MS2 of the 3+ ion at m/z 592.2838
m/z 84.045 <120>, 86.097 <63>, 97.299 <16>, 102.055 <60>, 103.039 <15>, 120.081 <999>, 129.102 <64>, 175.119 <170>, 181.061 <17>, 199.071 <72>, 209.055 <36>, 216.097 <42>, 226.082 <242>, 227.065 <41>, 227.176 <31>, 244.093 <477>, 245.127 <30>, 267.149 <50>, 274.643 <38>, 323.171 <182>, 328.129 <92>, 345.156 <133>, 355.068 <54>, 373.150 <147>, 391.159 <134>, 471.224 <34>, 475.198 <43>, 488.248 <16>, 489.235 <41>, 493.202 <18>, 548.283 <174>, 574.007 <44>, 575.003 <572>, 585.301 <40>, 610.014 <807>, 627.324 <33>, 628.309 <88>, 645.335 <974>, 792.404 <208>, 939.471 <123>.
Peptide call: YVVWPGQAC[+57.0215]SYM[+15.9949]IGK
Chance of being right: 0.60
Other contenders: something else, 0.40
Measured neutral mass: 1773.830 Da
Matched peaks: 84.045 [imm Q-NH3]; 86.097 [imm L/I]; 129.102 [y1-H2O]; 245.127 [b2-H2O]; 548.283 [b4]; 627.324 [y5]; 645.335 [b5]

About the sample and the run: In terms of species, the sample is from Caulobacter vibrioides. The study maps protein interaction partners of the cell-division regulator DipM and its autolysin targets in Caulobacter crescentus by crosslinking co-immunoprecipitation and mass spectrometry. These runs belong to the SdpA-FLAG bait experiment, in which the FLAG-tagged lytic transglycosylase SdpA is compared with an untagged SdpA control strain. Experimental condition: strain: NA1000 derivative; material: cells; extract: anti-FLAG co-immunoprecipitation after formaldehyde crosslinking. The digestion used trypsin. Spectra were acquired by HCD fragmentation; the instrument was Q Exactive Plus.